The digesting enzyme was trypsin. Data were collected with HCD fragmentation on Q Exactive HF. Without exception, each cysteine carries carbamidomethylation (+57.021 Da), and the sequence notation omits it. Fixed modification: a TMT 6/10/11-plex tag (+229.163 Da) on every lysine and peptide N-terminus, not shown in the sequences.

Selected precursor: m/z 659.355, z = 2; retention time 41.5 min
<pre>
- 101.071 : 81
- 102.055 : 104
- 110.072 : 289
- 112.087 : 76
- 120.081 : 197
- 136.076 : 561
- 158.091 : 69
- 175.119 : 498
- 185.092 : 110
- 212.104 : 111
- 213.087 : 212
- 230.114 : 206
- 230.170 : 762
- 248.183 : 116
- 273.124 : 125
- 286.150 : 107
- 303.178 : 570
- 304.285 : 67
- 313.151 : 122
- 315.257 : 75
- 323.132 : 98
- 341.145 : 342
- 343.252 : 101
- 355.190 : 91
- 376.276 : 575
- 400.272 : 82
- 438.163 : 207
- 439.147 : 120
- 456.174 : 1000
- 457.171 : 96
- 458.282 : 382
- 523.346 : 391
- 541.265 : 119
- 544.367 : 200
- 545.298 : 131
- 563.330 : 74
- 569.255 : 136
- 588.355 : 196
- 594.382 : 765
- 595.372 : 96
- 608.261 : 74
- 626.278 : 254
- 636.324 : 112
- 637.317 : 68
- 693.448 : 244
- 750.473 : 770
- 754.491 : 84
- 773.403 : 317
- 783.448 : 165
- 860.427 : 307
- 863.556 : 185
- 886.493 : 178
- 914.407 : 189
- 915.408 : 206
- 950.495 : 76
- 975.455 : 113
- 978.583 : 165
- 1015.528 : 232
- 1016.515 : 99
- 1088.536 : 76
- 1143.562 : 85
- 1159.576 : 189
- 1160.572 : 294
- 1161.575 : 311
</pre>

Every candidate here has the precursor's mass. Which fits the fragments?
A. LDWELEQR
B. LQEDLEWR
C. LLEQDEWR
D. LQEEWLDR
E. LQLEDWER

(A)
Totals of matched b and y ions: 10 for A, 3 for B, 3 for C, 3 for D and 3 for E.

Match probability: 99%
What each peak is: Q immonium = 101.071; E immonium = 102.055; R-NH3 immonium = 112.087; y(1)-NH3+ = 158.091; y(1)+ = 175.119; cleaved tag = 230.170; y(2)-NH3+ = 286.150; y(2)+ = 303.178; a(1)+ = 315.257; b(1)+ = 343.252; b(2)+ = 458.282; y(4)+ = 545.298; b(4)+ = 773.403; y(6)+ = 860.427; b(5)+ = 886.493; y(7)+ = 975.455; b(6)+ = 1015.528